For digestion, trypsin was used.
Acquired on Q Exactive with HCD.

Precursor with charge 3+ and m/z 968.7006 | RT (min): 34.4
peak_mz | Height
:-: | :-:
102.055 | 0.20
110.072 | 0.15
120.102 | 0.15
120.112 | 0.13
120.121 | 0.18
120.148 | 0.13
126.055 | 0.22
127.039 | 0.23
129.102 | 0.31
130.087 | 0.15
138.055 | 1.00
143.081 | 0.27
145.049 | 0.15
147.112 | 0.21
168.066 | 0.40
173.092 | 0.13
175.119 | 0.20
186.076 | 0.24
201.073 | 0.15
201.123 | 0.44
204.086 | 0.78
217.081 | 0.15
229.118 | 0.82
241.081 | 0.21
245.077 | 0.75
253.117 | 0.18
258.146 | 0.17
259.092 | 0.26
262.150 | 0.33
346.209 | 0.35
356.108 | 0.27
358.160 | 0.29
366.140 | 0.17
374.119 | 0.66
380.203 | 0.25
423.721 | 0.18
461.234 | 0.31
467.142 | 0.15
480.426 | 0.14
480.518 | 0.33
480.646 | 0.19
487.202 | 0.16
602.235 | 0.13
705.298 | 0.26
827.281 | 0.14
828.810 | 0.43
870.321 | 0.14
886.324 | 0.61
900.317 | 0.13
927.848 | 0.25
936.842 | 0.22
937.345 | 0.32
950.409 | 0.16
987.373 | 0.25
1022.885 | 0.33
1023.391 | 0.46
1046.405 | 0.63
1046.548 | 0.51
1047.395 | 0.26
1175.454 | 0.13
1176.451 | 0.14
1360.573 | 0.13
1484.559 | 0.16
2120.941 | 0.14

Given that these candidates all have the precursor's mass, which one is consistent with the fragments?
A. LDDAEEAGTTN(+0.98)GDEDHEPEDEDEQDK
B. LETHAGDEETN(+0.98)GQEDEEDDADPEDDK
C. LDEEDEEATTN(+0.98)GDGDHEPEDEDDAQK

(C)

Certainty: very strong, 98%
Identified fragments: 229.118 = b2, 374.119 = int. DEE, 1046.405 = y9, 886.324 = y16++, 1023.391 = y19++ isotope, 201.123 = a2, 828.810 = y15++, 346.209 = y3, 1022.885 = y19++, 937.345 = y17++ isotope, 129.102 = y1-H2O, 461.234 = y4, 358.160 = b3, 356.108 = int. DEE-H2O, 705.298 = y6, 987.373 = y18++, 927.848 = y17-H2O++, 936.842 = y17++, 147.112 = y1, 102.055 = E immonium, 258.146 = y2-NH3, 487.202 = b4, 1484.559 = y13, 130.087 = y1-NH3, 110.072 = H immonium, 1176.451 = y10 isotope, 1175.454 = y10, 602.235 = b5